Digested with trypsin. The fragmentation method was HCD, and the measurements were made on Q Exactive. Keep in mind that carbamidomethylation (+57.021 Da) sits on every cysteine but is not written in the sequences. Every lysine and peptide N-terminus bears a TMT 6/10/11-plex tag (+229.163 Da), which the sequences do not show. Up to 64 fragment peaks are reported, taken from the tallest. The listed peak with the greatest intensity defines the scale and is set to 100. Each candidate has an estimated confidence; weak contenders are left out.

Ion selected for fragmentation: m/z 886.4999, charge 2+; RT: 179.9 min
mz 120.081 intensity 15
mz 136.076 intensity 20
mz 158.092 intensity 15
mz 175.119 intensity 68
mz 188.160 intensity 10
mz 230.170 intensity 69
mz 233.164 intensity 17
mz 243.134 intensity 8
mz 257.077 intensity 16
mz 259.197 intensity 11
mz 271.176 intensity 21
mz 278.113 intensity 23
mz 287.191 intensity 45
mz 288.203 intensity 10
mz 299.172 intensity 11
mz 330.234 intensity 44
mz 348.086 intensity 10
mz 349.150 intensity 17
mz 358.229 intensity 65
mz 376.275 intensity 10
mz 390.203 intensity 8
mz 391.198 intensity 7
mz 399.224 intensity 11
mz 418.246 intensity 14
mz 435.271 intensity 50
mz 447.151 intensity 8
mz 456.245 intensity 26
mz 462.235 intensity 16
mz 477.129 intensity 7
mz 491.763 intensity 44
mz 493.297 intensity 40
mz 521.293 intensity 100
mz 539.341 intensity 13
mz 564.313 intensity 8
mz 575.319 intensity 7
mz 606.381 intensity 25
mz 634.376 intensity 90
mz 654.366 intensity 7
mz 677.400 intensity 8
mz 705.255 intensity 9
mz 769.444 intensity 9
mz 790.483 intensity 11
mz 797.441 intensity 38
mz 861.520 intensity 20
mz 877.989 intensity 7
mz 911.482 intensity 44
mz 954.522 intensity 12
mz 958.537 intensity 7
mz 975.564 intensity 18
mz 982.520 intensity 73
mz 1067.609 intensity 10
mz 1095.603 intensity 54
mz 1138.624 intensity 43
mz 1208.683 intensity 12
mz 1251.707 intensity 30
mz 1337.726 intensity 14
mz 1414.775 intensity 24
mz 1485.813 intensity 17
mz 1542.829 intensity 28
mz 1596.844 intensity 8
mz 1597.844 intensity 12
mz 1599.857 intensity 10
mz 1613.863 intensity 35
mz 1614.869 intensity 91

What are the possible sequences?
GAYIYNALIEFIR [very high, 99%]

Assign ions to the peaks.
y1	175.119
y2	288.203
y3	435.271
y4	564.313
y5	677.400
y6	790.483
y7	861.520
y8	975.564
y9	1138.624
y10	1251.707
y11	1414.775
y12	1485.813
b1	287.191
b2	358.229
b3	521.293
b4	634.376
b5	797.441
b6	911.482
b7	982.520
b8	1095.603
b9	1208.683
b10	1337.726
y1-NH3	158.092
y2-NH3	271.176
y3-NH3	418.246
y8-NH3	958.537
a1	259.197
a2	330.234
a3	493.297
a4	606.381
a5	769.444
a7	954.522
a8	1067.609
prec-NH3(2+)	877.989
int. IE	243.134
int. YN	278.113
int. NAL	299.172
int. YNA	349.150
int. IEF	390.203
int. IYN	391.198
int. IYNA	462.235
imm(F)	120.081
imm(Y)	136.076
tag ion	230.170

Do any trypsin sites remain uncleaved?
Count: 0.

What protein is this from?
Threonine--tRNA ligase 1, cytoplasmic (TARS1, P26639), residues 349 to 361.

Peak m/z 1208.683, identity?
The peak at m/z 1208.683 is b9: the first 9 residues (GAYIYNALI), charge 1+.

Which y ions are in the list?
y1, y2, y3, y4, y5, y6, y7, y8, y9, y10, y11 and y12.